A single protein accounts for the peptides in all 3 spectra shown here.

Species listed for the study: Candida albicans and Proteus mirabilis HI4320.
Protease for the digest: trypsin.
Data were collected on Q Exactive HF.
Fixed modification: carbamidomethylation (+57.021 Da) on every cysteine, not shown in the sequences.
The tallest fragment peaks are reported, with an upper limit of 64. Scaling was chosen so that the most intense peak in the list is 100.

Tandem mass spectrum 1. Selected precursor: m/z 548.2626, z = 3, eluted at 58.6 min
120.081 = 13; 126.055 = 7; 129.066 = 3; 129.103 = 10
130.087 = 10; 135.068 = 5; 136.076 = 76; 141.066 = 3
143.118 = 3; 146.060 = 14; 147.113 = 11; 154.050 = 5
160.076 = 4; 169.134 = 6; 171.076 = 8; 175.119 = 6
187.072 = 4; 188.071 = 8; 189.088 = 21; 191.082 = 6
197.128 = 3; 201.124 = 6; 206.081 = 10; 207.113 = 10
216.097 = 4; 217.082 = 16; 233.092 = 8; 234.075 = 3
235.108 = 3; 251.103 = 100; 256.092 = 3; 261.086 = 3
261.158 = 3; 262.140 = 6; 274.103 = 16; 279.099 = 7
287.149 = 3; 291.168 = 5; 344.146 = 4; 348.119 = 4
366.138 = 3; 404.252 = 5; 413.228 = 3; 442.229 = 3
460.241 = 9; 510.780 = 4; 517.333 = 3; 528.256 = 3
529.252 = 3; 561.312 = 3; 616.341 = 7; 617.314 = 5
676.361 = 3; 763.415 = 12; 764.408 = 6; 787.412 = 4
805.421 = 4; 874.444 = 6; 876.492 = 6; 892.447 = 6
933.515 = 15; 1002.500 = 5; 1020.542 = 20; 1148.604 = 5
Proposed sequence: DYSEGASGLFRPTDK
Estimated confidence: 0.99
What each peak is: 120.081 imm. F | 129.066 int GA | 129.103 y1-H2O | 130.087 y1-NH3 | 136.076 imm. Y | 147.113 y1 | 187.072 int EG | 189.088 int SE-CO | 216.097 int GAS | 217.082 int SE | 251.103 a2 | 256.092 int SEG-H2O | 261.086 b2-H2O | 261.158 int LF | 262.140 y2 | 274.103 int SEG | 279.099 b2 | 348.119 b3-H2O | 442.229 y4-H2O | 460.241 y4 | 510.780 y9 2+ | 616.341 y5 | 763.415 y6 | 876.492 y7 | 933.515 y8 | 1020.542 y9 | 1148.604 y11

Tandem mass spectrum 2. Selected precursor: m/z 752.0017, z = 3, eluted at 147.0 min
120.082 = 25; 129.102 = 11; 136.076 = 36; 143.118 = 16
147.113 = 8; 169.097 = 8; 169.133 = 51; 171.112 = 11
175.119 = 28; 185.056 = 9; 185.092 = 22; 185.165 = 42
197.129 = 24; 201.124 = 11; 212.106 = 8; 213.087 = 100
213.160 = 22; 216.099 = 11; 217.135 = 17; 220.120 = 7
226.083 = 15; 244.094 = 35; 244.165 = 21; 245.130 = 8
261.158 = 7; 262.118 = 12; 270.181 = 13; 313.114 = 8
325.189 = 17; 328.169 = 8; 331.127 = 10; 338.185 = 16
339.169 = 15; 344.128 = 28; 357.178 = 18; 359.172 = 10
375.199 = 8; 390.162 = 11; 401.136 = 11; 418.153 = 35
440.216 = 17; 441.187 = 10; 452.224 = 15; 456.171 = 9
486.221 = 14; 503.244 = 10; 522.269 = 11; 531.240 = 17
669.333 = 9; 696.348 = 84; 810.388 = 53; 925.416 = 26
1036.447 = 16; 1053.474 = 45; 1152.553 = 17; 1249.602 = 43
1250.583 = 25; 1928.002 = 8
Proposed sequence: SSNELMPDMPVQDNPFNYR
Estimated confidence: 0.99
What each peak is: 120.082 imm. F | 136.076 imm. Y | 175.119 y1 | 313.114 int SNE-H2O | 325.189 int PVQ | 328.169 int MPV | 331.127 int SNE | 338.185 y2 | 339.169 int NEL-H2O | 344.128 int MPD | 357.178 int NEL | 359.172 int NPF | 390.162 a4 | 401.136 b4-NH3 | 418.153 b4 | 440.216 int PVQD | 452.224 y3 | 503.244 a5 | 531.240 b5 | 696.348 y5 | 810.388 y6 | 925.416 y7 | 1036.447 y8-NH3 | 1053.474 y8 | 1152.553 y9 | 1249.602 y10

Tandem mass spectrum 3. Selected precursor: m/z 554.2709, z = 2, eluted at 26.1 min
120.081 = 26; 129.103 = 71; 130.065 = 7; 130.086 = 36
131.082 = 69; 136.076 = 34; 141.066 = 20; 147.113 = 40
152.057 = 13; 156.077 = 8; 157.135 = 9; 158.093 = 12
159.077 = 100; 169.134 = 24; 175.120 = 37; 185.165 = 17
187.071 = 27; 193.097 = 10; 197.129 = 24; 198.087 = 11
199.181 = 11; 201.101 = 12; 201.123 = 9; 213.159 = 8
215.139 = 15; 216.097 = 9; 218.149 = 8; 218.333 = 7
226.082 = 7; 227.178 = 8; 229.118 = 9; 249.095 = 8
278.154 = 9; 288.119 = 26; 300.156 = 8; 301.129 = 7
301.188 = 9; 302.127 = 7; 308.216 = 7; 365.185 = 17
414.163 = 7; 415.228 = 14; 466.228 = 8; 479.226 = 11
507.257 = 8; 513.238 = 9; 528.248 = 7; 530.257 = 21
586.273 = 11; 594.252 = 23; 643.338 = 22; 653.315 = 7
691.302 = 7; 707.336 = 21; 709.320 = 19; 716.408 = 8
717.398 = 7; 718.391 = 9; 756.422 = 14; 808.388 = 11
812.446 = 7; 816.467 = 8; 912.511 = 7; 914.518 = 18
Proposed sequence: SAELLDNM[Oxidation]AK
Estimated confidence: 0.99
What each peak is: 129.103 y1-H2O | 130.086 y1-NH3 | 131.082 a2 | 141.066 b2-H2O | 147.113 y1 | 159.077 b2 | 201.123 y2-NH3 | 218.149 y2 | 288.119 b3 | 301.188 y3-CH4SO | 365.185 y3 | 415.228 y4-CH4SO | 466.228 y8-H2O 2+ | 479.226 y4 | 530.257 y5-CH4SO | 594.252 y5 | 643.338 y6-CH4SO | 707.336 y6 | 756.422 y7-CH4SO

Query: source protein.
Z-ring associated protein G (PMI3667, B4EXL7, Proteus mirabilis).

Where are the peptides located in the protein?
SAELLDNMAK (59-68), SSNELMPDMPVQDNPFNYR (80-98), DYSEGASGLFRPTDK (117-131).

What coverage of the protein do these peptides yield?
33%, that is 44 of 134 residues.